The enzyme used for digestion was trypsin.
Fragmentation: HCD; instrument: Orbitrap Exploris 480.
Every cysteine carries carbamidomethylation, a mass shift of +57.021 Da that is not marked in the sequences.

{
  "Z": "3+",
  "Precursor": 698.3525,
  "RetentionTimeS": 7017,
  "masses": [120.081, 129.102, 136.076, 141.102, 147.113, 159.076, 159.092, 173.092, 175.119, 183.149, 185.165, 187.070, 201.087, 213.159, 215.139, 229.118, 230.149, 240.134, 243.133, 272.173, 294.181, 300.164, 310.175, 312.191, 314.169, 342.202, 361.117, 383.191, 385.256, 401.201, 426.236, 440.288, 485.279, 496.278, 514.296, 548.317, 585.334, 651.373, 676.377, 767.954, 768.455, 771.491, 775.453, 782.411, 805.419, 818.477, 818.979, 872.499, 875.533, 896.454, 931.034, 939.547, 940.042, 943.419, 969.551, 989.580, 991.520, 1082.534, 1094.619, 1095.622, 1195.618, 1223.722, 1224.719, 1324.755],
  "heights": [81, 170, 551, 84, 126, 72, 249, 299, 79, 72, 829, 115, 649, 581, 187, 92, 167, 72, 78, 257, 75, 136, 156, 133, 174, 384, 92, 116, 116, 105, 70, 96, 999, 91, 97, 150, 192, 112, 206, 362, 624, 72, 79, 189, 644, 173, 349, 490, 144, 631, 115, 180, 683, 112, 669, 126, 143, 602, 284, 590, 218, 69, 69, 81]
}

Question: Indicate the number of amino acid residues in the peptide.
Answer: A total of 18 residues.

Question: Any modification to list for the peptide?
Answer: None.

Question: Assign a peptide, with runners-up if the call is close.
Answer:
1) DALTLCEASYPPVQYIPR	0.99

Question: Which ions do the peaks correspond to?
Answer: Imm-Y = 136.076, a2 = 159.076, y1 = 175.119, b2 = 187.070, y2 = 272.173, internal-PPV = 294.181, internal-CEA = 361.117, b4-H2O = 383.191, y3 = 385.256, b4 = 401.201, y8++ = 485.279, b5-H2O = 496.278, y4 = 548.317, y5 = 676.377, y6 = 775.453, y7 = 872.499, b9-H2O = 943.419, y8 = 969.551
Likely co-fragmented peptide: IVEITPLTKPADIIAEIPR [z=3] - b2 = 213.159, b3 = 342.202, y4 = 514.296, y5 = 585.334, y10 = 1094.619